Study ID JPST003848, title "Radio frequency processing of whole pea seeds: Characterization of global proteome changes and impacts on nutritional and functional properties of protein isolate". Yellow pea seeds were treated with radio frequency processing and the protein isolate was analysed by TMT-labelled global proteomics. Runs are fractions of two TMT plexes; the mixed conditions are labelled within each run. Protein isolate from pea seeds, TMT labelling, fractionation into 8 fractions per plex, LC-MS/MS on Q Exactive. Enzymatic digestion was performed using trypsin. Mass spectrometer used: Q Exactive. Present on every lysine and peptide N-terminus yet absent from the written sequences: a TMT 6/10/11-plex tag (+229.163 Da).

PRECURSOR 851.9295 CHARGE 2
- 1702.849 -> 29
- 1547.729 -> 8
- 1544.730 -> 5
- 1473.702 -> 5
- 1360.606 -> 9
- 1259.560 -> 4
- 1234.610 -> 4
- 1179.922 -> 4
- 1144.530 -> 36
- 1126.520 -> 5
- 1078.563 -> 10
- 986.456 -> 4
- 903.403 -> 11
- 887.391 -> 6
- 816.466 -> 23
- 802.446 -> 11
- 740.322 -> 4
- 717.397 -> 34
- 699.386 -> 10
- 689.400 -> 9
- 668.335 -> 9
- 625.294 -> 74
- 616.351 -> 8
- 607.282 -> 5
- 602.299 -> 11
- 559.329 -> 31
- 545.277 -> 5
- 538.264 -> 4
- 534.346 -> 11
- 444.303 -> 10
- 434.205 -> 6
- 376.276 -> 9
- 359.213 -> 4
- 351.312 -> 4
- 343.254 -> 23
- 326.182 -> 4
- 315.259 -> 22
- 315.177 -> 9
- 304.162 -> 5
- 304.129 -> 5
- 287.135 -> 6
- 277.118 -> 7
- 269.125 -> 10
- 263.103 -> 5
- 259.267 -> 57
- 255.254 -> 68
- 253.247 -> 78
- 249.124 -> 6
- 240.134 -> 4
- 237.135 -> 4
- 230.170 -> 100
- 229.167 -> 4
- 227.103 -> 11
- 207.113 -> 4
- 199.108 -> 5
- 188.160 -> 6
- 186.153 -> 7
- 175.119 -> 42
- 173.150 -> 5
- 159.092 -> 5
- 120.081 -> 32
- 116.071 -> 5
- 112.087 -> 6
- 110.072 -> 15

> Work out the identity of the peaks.
y_1 +R (175.12), y_2 +E (304.16), y_4 +SF (538.26), y_5 +S (625.29), y_6 +D (740.32), y_7 +F (887.39), y_8 +V (986.46), y_10 +GT (1144.53), y_11 +D (1259.56), y_12 +T (1360.61), b_1 +L (343.25), b_2 +T (444.30), b_3 +D (559.33), b_4 +G (616.35), b_5 +T (717.40), b_6 +V (816.47), b_8 +FD (1078.56), y_2-NH3 (287.14), y_3-NH3 (434.21), y_5-H2O (607.28), y_10-H2O (1126.52), b_5-H2O (699.39), b_10-H2O (1234.61), a_1 (315.26), a_5 (689.40), p (1702.85), internal FE-CO (249.12), internal FD (263.10), internal FE (277.12), imm. R-NH3 (112.09), imm. F (120.08), cleaved tag (230.17)

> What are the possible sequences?
LTDGTVFDSSFER (99%)